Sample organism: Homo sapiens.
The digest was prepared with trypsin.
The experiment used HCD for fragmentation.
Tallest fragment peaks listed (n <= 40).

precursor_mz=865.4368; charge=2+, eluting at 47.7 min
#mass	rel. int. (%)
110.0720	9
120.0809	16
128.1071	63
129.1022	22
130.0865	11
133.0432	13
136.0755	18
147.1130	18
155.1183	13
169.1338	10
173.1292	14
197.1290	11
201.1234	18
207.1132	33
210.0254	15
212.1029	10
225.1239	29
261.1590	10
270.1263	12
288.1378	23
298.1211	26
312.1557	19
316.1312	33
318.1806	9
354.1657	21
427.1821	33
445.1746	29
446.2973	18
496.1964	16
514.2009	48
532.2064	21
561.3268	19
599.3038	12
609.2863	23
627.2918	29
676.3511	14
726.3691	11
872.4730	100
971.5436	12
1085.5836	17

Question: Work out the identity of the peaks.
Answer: 147.11 y1; 446.30 y4; 561.33 y5; 676.35 y6; 872.47 y8; 971.54 y9; 1085.58 y10; 316.13 b2; 445.17 b3; 532.21 b4; 129.10 y1-H2O; 130.09 y1-NH3; 298.12 b2-H2O; 514.20 b4-H2O; 128.11 a1; 288.14 a2; 169.13 int(VP-CO); 173.13 int(SL-CO); 197.13 int(VP); 201.12 int(SL); 312.16 int(PVD); 427.18 int(PVDD); 133.04 imm. C(cam)

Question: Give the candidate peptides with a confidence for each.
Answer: [+42.0106]-IC[+57.0215]ESLNVPVDDSLVK
Match confidence: firm, 99%
Could also be: none in contention

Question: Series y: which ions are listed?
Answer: y1, y4, y5, y6, y8, y9 and y10.

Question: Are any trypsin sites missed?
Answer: No, none.